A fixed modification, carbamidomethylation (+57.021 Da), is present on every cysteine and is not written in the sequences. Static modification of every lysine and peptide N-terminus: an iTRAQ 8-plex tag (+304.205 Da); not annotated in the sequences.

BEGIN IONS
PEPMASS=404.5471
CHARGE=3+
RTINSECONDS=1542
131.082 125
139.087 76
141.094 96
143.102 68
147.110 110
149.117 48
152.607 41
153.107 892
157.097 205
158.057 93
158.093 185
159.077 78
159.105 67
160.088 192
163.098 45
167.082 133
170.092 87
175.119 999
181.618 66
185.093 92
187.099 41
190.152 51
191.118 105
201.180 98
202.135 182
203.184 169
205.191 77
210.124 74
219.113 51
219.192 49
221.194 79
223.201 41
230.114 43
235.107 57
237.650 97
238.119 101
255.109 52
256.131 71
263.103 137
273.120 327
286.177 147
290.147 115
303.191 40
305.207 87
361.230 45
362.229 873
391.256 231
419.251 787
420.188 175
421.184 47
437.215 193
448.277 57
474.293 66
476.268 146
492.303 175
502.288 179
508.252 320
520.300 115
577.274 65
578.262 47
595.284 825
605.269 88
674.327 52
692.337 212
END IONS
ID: GGTPSAFDR (confidence 99%)
Molecular formula: C45[13C]7H82N15[15N]O17
Precursor error: -4.5 ppm
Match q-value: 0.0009
Assigned peaks:
| m/z | ion |
|---|---|
| 131.082 | GT-CO internal |
| 157.097 | PS-CO internal |
| 158.093 | y1-NH3 |
| 159.077 | GT internal |
| 167.082 | PS-H2O internal |
| 175.119 | y1 |
| 185.093 | PS internal |
| 219.113 | y3²⁺ |
| 235.107 | FD-CO internal |
| 238.119 | GTP-H2O internal |
| 256.131 | GTP internal |
| 263.103 | FD internal |
| 273.120 | y2-NH3 |
| 290.147 | y2 |
| 420.188 | y3-NH3 |
| 437.215 | y3 |
| 502.288 | b3-H2O |
| 508.252 | y4 |
| 520.300 | b3 |
| 577.274 | y5-H2O |
| 578.262 | y5-NH3 |
| 595.284 | y5 |
| 674.327 | y6-H2O |
| 692.337 | y6 |

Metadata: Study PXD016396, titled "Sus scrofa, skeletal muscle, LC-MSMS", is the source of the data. Organism(s): Sus scrofa domesticus. Recorded for this sample: run type: fraction series; strain: Duroc x Landrace x Large White crossbred; material: longissimus dorsi skeletal muscle; multiplexed diets: control (1.31% lysine), lysine deficiency (0.83% lysine), lysine rescue, pooled reference; fraction: 10. Enzymatic digestion was performed using trypsin. Instrument: Orbitrap Fusion; fragmentation: HCD.